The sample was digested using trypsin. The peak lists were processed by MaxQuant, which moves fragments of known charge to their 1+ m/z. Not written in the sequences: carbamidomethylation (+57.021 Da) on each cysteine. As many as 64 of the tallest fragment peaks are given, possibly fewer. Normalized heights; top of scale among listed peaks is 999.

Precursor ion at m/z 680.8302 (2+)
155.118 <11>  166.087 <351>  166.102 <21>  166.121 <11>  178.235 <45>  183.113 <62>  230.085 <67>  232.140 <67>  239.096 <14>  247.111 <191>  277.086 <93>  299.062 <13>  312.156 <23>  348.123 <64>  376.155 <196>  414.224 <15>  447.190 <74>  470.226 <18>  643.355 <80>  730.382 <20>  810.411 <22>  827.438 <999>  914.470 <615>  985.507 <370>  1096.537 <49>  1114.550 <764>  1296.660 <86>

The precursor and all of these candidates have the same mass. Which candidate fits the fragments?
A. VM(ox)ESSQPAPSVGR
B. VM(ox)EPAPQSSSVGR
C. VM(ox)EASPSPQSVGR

C fits best. Ion types: b and y; matched: 5 for A, 5 for B and 11 for C.

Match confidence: very high
Interpreted peaks: 183.113 [b2-CH4SO], 232.140 [y2], 247.111 [b2], 277.086 [internal-M(ox)E], 312.156 [b3-CH4SO], 348.123 [internal-M(ox)EA], 376.155 [b3], 414.224 [y8++], 447.190 [b4], 470.226 [b5-CH4SO], 643.355 [y6], 730.382 [y7], 810.411 [y8-NH3], 827.438 [y8], 914.470 [y9], 985.507 [y10], 1096.537 [y11-H2O], 1114.550 [y11]